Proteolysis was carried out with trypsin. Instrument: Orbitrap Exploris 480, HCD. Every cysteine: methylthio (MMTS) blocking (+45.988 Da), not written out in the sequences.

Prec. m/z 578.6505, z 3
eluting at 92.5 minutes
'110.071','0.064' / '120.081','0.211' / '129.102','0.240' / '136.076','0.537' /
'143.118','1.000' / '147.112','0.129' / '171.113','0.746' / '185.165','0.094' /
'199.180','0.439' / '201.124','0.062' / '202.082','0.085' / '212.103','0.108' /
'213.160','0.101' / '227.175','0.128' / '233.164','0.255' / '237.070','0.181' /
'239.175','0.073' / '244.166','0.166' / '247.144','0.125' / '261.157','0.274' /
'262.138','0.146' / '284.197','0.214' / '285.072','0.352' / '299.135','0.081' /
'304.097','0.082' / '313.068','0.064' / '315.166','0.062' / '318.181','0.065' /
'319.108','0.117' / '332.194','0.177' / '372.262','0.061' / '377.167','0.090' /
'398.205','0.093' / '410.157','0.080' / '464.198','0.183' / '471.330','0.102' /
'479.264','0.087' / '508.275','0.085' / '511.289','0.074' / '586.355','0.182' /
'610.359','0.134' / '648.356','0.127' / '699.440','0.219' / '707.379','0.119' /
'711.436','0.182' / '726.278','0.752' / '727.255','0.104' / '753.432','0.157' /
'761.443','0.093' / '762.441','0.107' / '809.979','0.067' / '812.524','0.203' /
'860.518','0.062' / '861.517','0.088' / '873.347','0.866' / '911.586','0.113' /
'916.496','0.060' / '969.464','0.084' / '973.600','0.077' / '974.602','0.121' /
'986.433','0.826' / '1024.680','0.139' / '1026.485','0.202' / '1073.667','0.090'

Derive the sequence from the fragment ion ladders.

Charge 3+ and m/z 578.6505 put the neutral mass of the precursor at 1732.930 Da.

y ladder, read from the C-terminal end, beginning with water plus a proton (19.018):
y1 147.112: +128.094 = K
y2 244.166: +97.054 = P
y3 372.262: +128.096 = K
y4 471.330: +99.068 = V
y5 586.355: +115.025 = D
y6 699.440: +113.085 = L/I
y7 812.524: +113.084 = L/I
y8 911.586: +99.062 = V
y9 1024.680: +113.094 = L/I
MH+ - last y ion: 709.26 = unidentified residues

What the steps support is {709.26}LVLLDVKPK; they leave the rest open. I and L are not distinguished.

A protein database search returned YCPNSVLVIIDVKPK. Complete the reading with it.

The gap of 709.26 is YC[Methylthio]PNSV, calculated 709.256.
Its calculated mass is 1732.926 Da, and the precursor gives 1732.930.

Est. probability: 0.99
Fragment matches:
  129.102 y1-H2O
  136.076 imm(Y)
  147.112 y1
  244.166 y2
  285.072 a2
  313.068 b2
  372.262 y3
  471.330 y4
  586.355 y5
  699.440 y6
  711.436 y13^2+
  812.524 y7
  911.586 y8
  1024.680 y9
Probable co-eluting peptide: AVLFCLSDDK, 2+, precursor 578.77. Ions: b2 171.113, y2 262.138, b3 284.197, y3 377.167, y4 464.198, y6 726.278, y7 873.347, y8 986.433